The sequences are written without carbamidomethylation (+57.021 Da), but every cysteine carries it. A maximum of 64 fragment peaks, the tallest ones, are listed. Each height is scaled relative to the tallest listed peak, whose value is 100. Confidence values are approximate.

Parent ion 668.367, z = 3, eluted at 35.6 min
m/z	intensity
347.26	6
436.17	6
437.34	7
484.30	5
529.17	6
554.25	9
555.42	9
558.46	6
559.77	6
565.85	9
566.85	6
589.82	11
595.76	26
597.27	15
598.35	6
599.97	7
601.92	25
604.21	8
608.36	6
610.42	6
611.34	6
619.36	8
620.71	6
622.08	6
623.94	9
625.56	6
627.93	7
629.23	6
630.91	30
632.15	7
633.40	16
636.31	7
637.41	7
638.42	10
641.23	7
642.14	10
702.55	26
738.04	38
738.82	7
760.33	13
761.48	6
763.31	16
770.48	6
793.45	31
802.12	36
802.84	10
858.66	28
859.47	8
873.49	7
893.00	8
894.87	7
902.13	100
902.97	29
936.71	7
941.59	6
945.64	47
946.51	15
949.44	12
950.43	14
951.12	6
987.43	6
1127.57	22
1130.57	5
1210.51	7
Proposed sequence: LSSLQAGTKEDLYLHSLK (99%)
Molecular formula: C89H147N23O29; Calculated mass: 2002.0735 Da; Explained intensity: 47%; Bonds covered: 10 of 17; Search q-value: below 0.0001; Taxon: Homo sapiens; Neutral mass: 2002.079 Da
Ion assignments:
347.26	6	y3
436.17	6	?
437.34	7	y7++
484.30	5	y4
529.17	6	?
554.25	9	?
555.42	9	?
558.46	6	?
559.77	6	?
565.85	9	b11++
566.85	6	?
589.82	11	?
595.76	26	?
597.27	15	y5
598.35	6	y5 M+1
599.97	7	?
601.92	25	y16+++
604.21	8	?
608.36	6	?
610.42	6	?
611.34	6	?
619.36	8	?
620.71	6	?
622.08	6	?
623.94	9	?
625.56	6	?
627.93	7	?
629.23	6	?
630.91	30	y17+++
632.15	7	?
633.40	16	?
636.31	7	?
637.41	7	?
638.42	10	?
641.23	7	?
642.14	10	?
702.55	26	y12++
738.04	38	y13++
738.82	7	?
760.33	13	y6 or b14++
761.48	6	?
763.31	16	?
770.48	6	?
793.45	31	?
802.12	36	y14++
802.84	10	?
858.66	28	y15++
859.47	8	?
873.49	7	y7
893.00	8	?
894.87	7	?
902.13	100	y16++
902.97	29	?
936.71	7	?
941.59	6	?
945.64	47	y17++
946.51	15	?
949.44	12	?
950.43	14	?
951.12	6	?
987.43	6	?
1127.57	22	?
1130.57	5	b11
1210.51	7	?

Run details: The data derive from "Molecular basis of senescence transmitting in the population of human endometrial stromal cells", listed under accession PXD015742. Sampled organism(s): Homo sapiens. Experimental condition: strain: endometrial stromal cells from menstrual blood; material: conditioned medium (secretome); treatment: untreated (young control); medium: serum-free DMEM/F12, 16 h conditioning. Proteins were digested with trypsin. Source instrument: LTQ Orbitrap Velos. MS2 resolution: low (0.5 m/z tolerance).